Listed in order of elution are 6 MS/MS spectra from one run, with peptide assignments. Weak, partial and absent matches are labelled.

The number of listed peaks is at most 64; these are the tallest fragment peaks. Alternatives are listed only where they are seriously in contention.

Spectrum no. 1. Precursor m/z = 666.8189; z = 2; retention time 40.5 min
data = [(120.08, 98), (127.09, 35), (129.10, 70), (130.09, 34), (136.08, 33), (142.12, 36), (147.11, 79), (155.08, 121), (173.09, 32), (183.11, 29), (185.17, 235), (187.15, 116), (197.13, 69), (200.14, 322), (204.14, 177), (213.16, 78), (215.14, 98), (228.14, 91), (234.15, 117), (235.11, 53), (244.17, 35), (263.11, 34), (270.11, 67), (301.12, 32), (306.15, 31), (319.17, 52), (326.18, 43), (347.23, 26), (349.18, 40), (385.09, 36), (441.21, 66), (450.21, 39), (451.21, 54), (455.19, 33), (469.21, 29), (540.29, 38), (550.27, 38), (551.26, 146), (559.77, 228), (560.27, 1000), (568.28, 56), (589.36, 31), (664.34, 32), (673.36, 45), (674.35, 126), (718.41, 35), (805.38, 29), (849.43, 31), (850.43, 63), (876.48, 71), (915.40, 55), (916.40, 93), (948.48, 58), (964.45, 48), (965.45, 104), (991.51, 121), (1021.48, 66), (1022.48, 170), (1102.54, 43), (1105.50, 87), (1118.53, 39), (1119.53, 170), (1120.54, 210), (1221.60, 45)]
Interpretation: NLGDQMPLDN[Deamidated]SK
Chance of being right: 0.80
Could also be: something unlisted (confidence 0.20)
Ions assigned:
129.10: y(1)-H2O
130.09: y(1)-NH3
147.11: y(1)
200.14: a(2)
228.14: b(2)
234.15: y(2)
349.18: y(3)
674.35: y(6)
805.38: y(7)
1105.50: y(10)

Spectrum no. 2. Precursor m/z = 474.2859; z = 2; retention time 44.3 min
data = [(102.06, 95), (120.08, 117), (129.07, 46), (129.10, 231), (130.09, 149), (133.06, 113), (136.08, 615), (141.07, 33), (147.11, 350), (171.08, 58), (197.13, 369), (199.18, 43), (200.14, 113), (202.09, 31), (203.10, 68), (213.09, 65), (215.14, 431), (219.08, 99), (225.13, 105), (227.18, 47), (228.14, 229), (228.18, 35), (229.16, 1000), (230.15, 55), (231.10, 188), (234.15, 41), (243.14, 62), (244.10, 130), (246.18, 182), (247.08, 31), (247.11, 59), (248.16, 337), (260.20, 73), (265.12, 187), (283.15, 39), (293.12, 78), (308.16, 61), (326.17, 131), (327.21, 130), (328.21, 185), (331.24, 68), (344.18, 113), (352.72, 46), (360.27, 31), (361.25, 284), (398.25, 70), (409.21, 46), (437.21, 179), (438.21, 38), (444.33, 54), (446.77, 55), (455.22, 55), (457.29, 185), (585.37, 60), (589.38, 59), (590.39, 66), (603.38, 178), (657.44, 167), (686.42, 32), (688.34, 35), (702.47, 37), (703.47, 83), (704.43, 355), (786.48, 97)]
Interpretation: ELTEILTK via the M+1 peak
Chance of being right: 0.99
Ions assigned:
102.06: a(1)
129.10: y(1)-H2O
130.09: y(1)-NH3
147.11: y(1)
199.18: int IL-CO
203.10: int TE-CO
213.09: int TE-H2O
215.14: a(2)
225.13: b(2)-H2O
227.18: int IL
229.16: y(4)-NH3 2+
230.15: y(2)-H2O
231.10: int TE
243.14: b(2)
248.16: y(2)
326.17: b(3)-H2O
344.18: b(3)
352.72: y(6) 2+
361.25: y(3)
455.22: b(4)-H2O
585.37: y(5)-H2O
603.38: y(5)
686.42: y(6)-H2O
704.43: y(6)

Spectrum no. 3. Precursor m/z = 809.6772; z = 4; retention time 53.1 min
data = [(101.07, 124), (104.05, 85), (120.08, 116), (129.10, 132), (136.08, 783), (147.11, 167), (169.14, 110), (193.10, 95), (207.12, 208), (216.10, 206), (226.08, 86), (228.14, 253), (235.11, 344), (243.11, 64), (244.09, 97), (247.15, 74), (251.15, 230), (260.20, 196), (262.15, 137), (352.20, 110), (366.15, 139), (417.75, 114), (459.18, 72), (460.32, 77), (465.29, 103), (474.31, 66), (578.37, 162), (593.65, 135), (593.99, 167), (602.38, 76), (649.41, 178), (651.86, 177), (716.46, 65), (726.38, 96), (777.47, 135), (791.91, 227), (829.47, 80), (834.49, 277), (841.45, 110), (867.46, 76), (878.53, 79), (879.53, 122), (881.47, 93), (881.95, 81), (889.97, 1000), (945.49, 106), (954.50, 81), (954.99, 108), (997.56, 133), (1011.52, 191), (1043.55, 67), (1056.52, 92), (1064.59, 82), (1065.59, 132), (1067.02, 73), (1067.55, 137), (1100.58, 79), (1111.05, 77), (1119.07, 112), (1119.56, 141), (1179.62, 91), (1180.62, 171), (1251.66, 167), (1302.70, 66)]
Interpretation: LHTLLAQGYSQNEPVGNSSLEKDYESILK via the M+2 peak
Chance of being right: 0.95
Ions assigned:
101.07: imm Q
129.10: y(1)-H2O
136.08: imm Y
147.11: y(1)
216.10: int SQ
226.08: int NE-H2O
243.11: int QN
244.09: int NE
251.15: b(2)
260.20: y(2)
352.20: b(3)
417.75: b(8) 2+
460.32: y(4)
465.29: b(4)
578.37: b(5)
593.65: y(16) 3+
593.99: y(16) 3+ isotope
649.41: b(6)
777.47: b(7)
791.91: y(14) 2+
834.49: b(8)
841.45: y(15) 2+
867.46: y(7)
889.97: y(16) 2+
945.49: y(17)-H2O 2+
954.50: y(17) 2+
954.99: y(17) 2+ isotope
997.56: b(9)
1011.52: y(18) 2+
1111.05: b(21)-H2O 2+
1119.07: y(20) 2+

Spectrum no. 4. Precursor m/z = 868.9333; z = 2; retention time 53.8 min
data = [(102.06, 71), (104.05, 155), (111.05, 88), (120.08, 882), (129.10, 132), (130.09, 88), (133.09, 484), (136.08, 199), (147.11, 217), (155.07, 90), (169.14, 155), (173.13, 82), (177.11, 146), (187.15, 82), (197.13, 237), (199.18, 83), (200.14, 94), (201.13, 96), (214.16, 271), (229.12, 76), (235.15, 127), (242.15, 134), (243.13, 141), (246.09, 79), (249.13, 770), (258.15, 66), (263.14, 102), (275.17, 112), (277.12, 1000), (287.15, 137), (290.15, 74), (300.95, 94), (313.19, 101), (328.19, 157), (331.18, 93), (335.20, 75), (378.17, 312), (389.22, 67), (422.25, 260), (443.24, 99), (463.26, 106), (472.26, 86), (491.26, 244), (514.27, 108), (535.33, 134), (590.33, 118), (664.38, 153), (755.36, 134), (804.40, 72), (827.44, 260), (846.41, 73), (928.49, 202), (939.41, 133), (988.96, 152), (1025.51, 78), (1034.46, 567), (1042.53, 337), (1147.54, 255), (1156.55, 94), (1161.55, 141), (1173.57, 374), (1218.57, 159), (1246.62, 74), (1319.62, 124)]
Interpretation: YVDLVIPEEAW[Dioxidation]DQK
Chance of being right: 0.80
Could also be: something unlisted (confidence 0.20)
Ions assigned:
102.06: imm E
129.10: y(1)-H2O
130.09: y(1)-NH3
136.08: imm Y
147.11: y(1)
235.15: a(2)
258.15: y(2)-NH3
263.14: b(2)
275.17: y(2)
328.19: int VDL
378.17: b(3)
463.26: a(4)
491.26: b(4)
590.33: b(5)
1034.46: y(8)
1147.54: y(9)
1246.62: y(10)

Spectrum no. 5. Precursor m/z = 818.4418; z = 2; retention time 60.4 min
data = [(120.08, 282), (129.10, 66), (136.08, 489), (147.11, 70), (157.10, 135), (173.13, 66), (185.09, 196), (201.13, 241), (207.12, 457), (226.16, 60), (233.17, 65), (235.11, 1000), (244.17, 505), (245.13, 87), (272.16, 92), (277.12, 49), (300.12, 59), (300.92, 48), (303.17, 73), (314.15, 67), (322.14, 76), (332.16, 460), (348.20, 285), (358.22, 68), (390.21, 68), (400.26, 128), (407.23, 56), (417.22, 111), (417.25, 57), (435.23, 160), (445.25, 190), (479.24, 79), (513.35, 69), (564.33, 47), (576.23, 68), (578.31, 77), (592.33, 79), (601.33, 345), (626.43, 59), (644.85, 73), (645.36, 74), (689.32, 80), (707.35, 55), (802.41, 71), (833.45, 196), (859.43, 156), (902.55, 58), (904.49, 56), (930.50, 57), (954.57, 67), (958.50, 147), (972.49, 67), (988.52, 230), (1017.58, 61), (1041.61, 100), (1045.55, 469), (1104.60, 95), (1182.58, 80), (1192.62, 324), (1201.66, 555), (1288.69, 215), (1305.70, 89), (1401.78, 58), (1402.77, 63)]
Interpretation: YALSP[Oxidation]ADFELLGVPK
Chance of being right: 0.60
Could also be: something unlisted (confidence 0.40)
Ions assigned:
120.08: imm F
129.10: y(1)-H2O
136.08: imm Y
147.11: y(1)
157.10: int GV
173.13: int LS-CO
185.09: int P[Oxidation]A
201.13: int LS
207.12: a(2)
226.16: y(2)-H2O
235.11: b(2)
244.17: y(2)
272.16: int ALS
277.12: int FE
300.12: int P[Oxidation]AD
348.20: b(3)
390.21: int FEL
400.26: y(4)
407.23: a(4)
417.22: b(4)-H2O
435.23: b(4)
513.35: y(5)
576.23: int P[Oxidation]ADFE
592.33: y(11)-H2O 2+
601.33: y(11) 2+
626.43: y(6)
644.85: y(12) 2+
645.36: y(12) 2+ isotope
689.32: int P[Oxidation]ADFEL
902.55: y(8)
1017.58: y(9)
1201.66: y(11)
1288.69: y(12)
1401.78: y(13)

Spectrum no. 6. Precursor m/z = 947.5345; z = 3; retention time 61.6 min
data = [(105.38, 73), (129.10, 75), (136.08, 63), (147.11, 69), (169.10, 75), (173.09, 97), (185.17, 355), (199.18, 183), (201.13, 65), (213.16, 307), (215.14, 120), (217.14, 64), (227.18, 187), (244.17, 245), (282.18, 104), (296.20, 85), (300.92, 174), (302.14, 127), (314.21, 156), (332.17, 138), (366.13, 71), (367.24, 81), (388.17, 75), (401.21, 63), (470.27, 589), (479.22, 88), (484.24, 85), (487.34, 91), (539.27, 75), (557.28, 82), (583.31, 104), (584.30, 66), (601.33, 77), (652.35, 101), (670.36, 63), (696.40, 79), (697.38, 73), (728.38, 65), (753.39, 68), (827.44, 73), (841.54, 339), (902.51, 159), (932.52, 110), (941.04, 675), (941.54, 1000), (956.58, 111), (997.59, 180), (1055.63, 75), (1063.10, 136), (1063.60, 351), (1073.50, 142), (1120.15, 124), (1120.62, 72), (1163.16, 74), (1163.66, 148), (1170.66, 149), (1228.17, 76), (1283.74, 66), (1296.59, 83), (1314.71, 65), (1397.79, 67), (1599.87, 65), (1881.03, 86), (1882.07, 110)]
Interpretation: VLTAESIMIPALTTNIDVDGPTVALRK via the M+2 peak
Chance of being right: 0.80
Could also be: VLTAESIMIPALTTN[Deamidated]IDVDGPTVALRK via the M+1 peak (confidence 0.15)
The extra dalton could be deamidation or an isotope peak.
Ions assigned, taking the likeliest candidate:
129.10: y(1)-H2O
147.11: y(1)
169.10: int PA
173.09: int TA
185.17: a(2)
201.13: int SI
213.16: b(2)
215.14: int LT
282.18: int IPA
296.20: b(3)-H2O
302.14: int TAE
314.21: b(3)
332.17: int SIM
367.24: b(4)-H2O
401.21: int AESI
470.27: y(9)-NH3 2+
487.34: y(4)
583.31: b(6)-H2O
601.33: b(6)
696.40: b(7)-H2O
827.44: b(8)-H2O
841.54: y(8)
932.52: y(18)-NH3 2+
941.04: y(18) 2+
941.54: y(18) 2+ isotope
997.59: y(19) 2+
1055.63: y(10)
1063.10: y(20) 2+
1063.60: y(20) 2+ isotope
1163.16: y(22) 2+
1163.66: y(22) 2+ isotope
1170.66: y(11)
1283.74: y(12)
1397.79: y(13)
1599.87: y(15)

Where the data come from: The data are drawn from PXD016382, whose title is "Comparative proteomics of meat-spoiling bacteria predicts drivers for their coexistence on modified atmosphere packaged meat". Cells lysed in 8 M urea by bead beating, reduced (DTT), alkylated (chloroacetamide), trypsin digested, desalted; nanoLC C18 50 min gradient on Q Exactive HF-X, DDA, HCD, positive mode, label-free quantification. Recorded for this sample: material: bacterial cells; medium: meat simulation medium; time: exponential growth phase. Protease: trypsin. Run on Q Exactive HF-X, fragmented with HCD.